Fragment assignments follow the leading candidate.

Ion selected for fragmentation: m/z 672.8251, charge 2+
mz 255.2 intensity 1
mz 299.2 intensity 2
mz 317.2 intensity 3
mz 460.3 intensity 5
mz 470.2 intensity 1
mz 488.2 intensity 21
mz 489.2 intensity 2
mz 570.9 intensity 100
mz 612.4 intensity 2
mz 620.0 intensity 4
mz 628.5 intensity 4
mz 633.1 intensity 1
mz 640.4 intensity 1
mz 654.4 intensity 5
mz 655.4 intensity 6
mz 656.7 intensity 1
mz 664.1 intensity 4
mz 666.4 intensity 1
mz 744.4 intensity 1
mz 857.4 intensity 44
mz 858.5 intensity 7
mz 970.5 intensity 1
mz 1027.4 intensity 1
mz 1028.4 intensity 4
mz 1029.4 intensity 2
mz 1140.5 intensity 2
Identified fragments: -
Ranked matches: unknown

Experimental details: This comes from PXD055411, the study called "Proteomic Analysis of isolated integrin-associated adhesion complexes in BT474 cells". Organism(s): Homo sapiens. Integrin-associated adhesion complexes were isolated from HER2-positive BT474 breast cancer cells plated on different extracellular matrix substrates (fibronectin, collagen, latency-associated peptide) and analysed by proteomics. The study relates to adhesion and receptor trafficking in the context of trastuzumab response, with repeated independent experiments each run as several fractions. Experimental condition: strain: BT474; material: isolated integrin-associated adhesion complexes. Instrument | LTQ FT. The fragment scans are low resolution (about ±0.5 m/z).